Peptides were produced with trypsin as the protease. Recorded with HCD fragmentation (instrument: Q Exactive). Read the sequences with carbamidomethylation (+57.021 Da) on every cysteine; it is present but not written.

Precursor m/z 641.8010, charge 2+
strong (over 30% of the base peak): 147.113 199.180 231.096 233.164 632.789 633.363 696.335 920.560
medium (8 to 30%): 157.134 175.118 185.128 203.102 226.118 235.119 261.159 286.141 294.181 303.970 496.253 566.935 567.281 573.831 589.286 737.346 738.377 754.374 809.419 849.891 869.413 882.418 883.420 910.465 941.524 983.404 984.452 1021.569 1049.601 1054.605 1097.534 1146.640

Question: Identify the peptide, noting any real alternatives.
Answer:
1. QDETLESWFK, probability 99%

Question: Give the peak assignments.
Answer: 147.11 = y(1), 294.18 = y(2), 696.34 = y(5), 809.42 = y(6), 910.47 = y(7), 632.79 = prec-18^2+
Another precursor seems to contribute: LALDMEISAYR, charge 2, m/z 641.33; its peaks: 175.12 = y(1), 185.13 = b(2), 496.25 = y(4), 738.38 = y(6), 869.41 = y(7), 1097.53 = y(9)